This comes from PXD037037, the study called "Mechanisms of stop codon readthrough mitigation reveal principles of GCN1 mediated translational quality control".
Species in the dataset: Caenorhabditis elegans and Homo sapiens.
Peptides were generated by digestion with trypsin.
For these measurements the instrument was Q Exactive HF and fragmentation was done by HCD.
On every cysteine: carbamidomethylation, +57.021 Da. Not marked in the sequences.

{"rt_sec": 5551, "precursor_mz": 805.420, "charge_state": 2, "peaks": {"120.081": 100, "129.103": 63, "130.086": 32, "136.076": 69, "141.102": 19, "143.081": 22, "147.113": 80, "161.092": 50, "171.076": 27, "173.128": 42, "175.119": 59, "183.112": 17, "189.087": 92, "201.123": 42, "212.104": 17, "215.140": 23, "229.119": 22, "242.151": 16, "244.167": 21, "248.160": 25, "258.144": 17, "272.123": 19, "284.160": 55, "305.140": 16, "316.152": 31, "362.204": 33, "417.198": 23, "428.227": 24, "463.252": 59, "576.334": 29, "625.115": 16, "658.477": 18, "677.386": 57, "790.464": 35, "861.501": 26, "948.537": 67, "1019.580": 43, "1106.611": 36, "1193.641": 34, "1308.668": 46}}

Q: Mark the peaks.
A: 147.113: y1 +K; 248.160: y2 +T; 362.204: y3 +N; 463.252: y4 +T; 576.334: y5 +L; 677.386: y6 +T; 790.464: y7 +L; 861.501: y8 +A; 948.537: y9 +S; 1019.580: y10 +A; 1106.611: y11 +S; 1193.641: y12 +S; 1308.668: y13 +D; 189.087: b2 +TS; 417.198: b4 +LD; 129.103: y1-18; 130.086: y1-17; 171.076: b2-18; 284.160: b3-18; 161.092: a2; 173.128: int SL-28; 183.112: int SL-18; 201.123: int SL; 215.140: int LT; 229.119: int LD; 316.152: int SLD

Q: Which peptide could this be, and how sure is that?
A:
- TSLDSSASALTLTNTK (99%)

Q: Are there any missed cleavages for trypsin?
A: Missed sites: 0.

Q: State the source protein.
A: Myelin regulatory factor homolog 2 (myrf-2, D9PTN5, Caenorhabditis elegans), residues 699 to 714.